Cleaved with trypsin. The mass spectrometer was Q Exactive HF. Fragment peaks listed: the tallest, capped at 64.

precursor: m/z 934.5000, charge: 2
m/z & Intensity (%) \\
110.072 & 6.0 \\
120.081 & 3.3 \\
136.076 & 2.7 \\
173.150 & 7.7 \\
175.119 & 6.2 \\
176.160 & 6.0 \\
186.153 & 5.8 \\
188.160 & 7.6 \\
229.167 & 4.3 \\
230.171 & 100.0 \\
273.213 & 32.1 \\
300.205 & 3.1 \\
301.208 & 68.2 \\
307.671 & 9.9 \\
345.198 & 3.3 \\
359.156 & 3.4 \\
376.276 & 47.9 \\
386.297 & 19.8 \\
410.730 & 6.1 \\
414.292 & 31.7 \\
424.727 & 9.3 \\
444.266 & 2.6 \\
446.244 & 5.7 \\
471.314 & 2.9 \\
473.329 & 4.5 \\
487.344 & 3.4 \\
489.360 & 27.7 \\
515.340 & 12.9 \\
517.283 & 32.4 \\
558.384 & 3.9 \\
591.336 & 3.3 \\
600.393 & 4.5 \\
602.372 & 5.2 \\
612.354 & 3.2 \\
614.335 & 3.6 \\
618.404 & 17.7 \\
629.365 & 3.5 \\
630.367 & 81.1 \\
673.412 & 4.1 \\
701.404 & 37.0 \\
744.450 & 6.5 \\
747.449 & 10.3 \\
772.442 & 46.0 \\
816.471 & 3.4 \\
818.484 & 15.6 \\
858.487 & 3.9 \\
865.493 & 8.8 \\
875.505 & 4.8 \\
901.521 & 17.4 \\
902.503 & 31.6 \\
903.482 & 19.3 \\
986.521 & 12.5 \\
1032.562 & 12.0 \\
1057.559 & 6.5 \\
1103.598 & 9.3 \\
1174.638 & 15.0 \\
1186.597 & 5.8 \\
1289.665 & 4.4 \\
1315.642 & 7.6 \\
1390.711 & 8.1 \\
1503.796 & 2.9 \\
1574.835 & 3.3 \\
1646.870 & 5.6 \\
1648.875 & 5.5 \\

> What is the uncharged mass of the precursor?
By the relation M = (m/z − 1.00728) × 2, M is 1866.985 Da.

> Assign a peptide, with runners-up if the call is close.
1. [+229.1629]-AITDAAMM[+15.9949]AEELK[+229.1629] 98%

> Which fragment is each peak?
230.171: whole tag, 630.367: b(4), 301.208: b(1), 376.276: y(1), 772.442: b(6), 701.404: b(5), 273.213: a(1), 414.292: b(2), 902.503: precursor-CH4SO^2+, 489.360: y(2), 386.297: a(2), 903.482: b(7), 618.404: y(3), 901.521: y(6)-CH4SO, 818.484: y(5), 1174.638: y(9)-CH4SO, 515.340: b(3), 986.521: b(8)-CH4SO, 1032.562: y(7)-CH4SO, 747.449: y(4), 1103.598: y(8)-CH4SO, 1390.711: y(11)-CH4SO, 1315.642: b(11)-CH4SO, 744.450: a(6), 1057.559: b(9)-CH4SO, 1186.597: b(10)-CH4SO, 602.372: a(4), 600.393: y(3)-H2O, 1289.665: y(10)-CH4SO, 673.412: a(5), 359.156: int TDAA, 487.344: a(3), 612.354: b(4)-H2O, 1503.796: y(12)-CH4SO

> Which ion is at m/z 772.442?
m/z 772.442: b(6), the first 6 residues (AITDAA), charge 1+.